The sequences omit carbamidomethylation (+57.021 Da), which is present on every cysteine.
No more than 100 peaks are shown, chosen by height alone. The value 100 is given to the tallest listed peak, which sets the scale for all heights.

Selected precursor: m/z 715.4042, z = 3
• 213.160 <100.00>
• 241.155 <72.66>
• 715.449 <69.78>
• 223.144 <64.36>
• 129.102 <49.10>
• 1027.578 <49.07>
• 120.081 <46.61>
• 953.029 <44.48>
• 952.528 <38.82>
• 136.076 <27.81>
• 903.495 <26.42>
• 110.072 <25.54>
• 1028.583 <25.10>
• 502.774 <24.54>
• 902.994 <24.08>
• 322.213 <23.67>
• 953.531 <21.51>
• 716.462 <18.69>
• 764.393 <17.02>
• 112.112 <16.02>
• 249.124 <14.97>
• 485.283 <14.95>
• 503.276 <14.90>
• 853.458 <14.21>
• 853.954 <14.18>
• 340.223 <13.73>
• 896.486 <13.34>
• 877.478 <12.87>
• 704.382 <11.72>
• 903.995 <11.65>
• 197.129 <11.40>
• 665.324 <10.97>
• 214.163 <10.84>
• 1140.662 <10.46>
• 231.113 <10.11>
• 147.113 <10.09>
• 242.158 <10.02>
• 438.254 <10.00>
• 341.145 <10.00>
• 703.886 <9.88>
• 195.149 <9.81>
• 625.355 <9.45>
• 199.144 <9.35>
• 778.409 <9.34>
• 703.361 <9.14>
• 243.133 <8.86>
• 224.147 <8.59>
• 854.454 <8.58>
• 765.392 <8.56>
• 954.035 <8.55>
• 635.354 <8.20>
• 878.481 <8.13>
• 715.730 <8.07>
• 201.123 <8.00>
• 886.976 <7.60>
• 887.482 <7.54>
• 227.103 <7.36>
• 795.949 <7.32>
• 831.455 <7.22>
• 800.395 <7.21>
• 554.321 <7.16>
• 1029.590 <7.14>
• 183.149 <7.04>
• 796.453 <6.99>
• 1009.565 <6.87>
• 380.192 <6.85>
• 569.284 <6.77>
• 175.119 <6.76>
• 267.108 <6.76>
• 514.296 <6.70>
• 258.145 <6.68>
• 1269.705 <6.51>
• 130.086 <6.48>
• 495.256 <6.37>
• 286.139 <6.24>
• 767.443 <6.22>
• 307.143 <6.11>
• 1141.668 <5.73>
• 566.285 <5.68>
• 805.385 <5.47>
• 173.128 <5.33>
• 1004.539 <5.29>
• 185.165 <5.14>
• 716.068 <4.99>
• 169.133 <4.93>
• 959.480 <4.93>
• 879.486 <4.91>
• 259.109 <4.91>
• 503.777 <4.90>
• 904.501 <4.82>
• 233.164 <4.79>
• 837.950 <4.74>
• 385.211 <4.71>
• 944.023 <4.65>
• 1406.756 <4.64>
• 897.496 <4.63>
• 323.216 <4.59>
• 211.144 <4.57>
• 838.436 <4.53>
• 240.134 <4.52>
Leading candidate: (+26)-ITVVDALHEIPVKKGEGAEL, very likely
Error: +0.9 ppm
Explained intensity: 64%
Backbone bonds with an ion: 11 of 19
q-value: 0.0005
Protein match: Insulin-like growth factor-binding protein 7 (IGFBP7, Q16270)
Location: 263-282
Order not fixed by the main ion series: I1-T2, P11-V12, K14-L20
Peak identities: a2 213.160; b2 241.155; b2-H2O 223.144; y10 1027.578; y18++ 13C 953.029; y18++ 952.528; y17++ 13C 903.495; imm H 110.072; y10 13C 1028.583; b9++ 502.774; y17++ 902.994; b3-H2O 322.213; y18++ 13C2 953.531; a1 112.112; b9++ 13C 503.276; y16++ 853.458; y16++ 13C 853.954; b3 340.223; y13++ 13C 704.382; y17++ 13C2 903.995; internal PV 197.129; a2 13C 214.163; y11 1140.662; b2 13C 242.158; b8++ 438.254; y13++ 703.886; b6 625.355; internal VV 199.144; y7 703.361; y2-H2O 243.133; b2-H2O 13C 224.147; y16++ 13C2 854.454; y18++ 13C3 954.035; y12++ 635.354; internal TV 201.123; y15++ 795.949; y8 831.455; b5 554.321; y10 13C2 1029.590; internal IP-CO 183.149; y15++ 13C 796.453; y10-H2O 1009.565; internal LHE 380.192; internal HE 267.108; y10++ 514.296; y12 1269.705; internal VDA 286.139; y11 13C 1141.668; internal TV-CO 173.128; b9 1004.539; internal PV-CO 169.133; b9++ 13C2 503.777; y17++ 13C3 904.501; internal VVDA 385.211; y18-NH3++ 944.023; y13 1406.756; b3-H2O 13C 323.216; internal IP 211.144

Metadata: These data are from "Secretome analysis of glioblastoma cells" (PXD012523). Organism(s): Homo sapiens. Sample conditions: strain: LN308 glioblastoma cell line; material: conditioned medium (secretome); medium: serum-free DMEM; extract: ethanol-precipitated proteins, tryptic digest. Proteolysis: trypsin. Spectra from Q Exactive, fragmentation method HCD.